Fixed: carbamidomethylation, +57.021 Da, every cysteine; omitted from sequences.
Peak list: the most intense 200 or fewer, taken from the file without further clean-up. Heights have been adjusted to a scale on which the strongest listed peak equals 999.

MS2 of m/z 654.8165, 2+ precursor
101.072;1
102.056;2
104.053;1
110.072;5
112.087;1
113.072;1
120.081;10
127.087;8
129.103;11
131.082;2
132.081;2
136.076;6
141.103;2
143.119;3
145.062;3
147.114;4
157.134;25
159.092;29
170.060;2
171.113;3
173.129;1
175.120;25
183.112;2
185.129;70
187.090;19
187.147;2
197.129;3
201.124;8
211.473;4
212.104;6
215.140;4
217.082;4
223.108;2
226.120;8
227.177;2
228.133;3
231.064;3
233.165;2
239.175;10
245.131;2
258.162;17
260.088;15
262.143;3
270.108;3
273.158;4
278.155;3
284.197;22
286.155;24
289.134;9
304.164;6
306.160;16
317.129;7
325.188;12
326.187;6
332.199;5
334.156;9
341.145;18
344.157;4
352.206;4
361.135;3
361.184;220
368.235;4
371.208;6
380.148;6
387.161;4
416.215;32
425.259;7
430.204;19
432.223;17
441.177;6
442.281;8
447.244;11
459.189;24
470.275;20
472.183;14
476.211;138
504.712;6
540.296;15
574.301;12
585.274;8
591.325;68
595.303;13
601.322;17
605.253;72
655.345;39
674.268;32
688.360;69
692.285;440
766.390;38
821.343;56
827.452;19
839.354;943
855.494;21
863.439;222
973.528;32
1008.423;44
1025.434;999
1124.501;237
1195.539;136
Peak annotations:
* 175.120 = y1 +R
* 304.164 = y2 +E
* 361.184 = y3 +G
* 476.211 = y4 +N(deam)
* 605.253 = y5 +E
* 692.285 = y6 +S
* 839.354 = y7 +F
* 1025.434 = y8 +W
* 1124.501 = y9 +V
* 1195.539 = y10 +A
* 185.129 = b2 +LA
* 284.197 = b3 +V
* 470.275 = b4 +W
* 286.155 = y2-H2O
* 344.157 = y3-NH3
* 674.268 = y6-H2O
* 821.343 = y7-H2O
* 504.712 = y8-NH3^2
* 157.134 = a2
* 442.281 = a4
* 143.119 = internal-AV-CO
* 171.113 = internal-AV
* 217.082 = internal-SE
* 306.160 = internal-WF-CO
* 334.156 = internal-WF
* 102.056 = Imm-E
* 112.087 = Imm-R-NH3
* 120.081 = Imm-F
* 159.092 = Imm-W
Assignment: LAVWFSEN(deam)GER
Conf.: 99%
Mods: deamidation on N8; Calculated monoisotopic mass: 1307.6146 Da; Error: +2.9 ppm; Explained intensity: 78%; Backbone bonds with an ion: 10 of 10; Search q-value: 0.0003; Protein: Eukaryotic translation initiation factor 3 subunit I (BN1205_083580, B9PTM0); Protein's organism: Toxoplasma gondii

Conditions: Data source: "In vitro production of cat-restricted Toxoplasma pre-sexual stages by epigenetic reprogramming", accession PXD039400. The study covers Homo sapiens and Toxoplasma gondii RH. Conditions of this sample: strain: RH AP2XII-1 mAID / AP2XI-2 mAID; material: infected human foreskin fibroblast cells; genotype: AP2XII-1 and AP2XI-2 conditional double knockdown (auxin-inducible degron); treatment: indole-3-acetic acid (AP2 depletion); time: 48 h; medium: DMEM with 10% fetal bovine serum. Proteolysis was carried out with trypsin. Spectra from Q Exactive HF.